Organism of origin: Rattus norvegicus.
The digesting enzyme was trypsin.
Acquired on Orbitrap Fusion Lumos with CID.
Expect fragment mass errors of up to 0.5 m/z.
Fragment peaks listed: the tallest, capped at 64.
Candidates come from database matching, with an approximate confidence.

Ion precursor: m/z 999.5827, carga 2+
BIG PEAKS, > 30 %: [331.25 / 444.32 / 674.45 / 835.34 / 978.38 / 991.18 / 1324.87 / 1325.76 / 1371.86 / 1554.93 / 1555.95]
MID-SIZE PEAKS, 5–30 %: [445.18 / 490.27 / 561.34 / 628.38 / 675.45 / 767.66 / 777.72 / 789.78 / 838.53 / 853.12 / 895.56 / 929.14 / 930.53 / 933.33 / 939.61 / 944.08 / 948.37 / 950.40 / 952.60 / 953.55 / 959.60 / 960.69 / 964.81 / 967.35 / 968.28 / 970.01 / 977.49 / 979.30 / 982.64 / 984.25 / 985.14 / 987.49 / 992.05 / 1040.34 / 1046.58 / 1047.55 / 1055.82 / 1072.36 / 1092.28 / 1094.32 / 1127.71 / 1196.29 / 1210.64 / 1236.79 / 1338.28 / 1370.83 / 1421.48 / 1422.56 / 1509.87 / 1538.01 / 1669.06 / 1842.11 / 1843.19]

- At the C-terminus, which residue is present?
  Lysine, K.

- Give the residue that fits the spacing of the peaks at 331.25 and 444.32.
  The spacing comes out at 113.07. That corresponds to leucine or isoleucine (L/I), residue mass 113.08.

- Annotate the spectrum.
  - 331.25: b1
- 444.32: b2
- 445.18: b2 iso1
- 490.27: y2
- 561.34: y3
- 628.38: b4
- 674.45: y4
- 675.45: y4 iso1
- 838.53: b6
- 952.60: b7
- 959.60: y7
- 960.69: y7 iso1
- 1046.58: y8
- 1324.87: b11
- 1370.83: y11
- 1554.93: y13
- 1555.95: y13 iso1

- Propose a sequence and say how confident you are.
  [+229.1629]-TLPSPLNSGLDLANK[+229.1629]
Confidence in the match: confident, 99%
Also possible: none found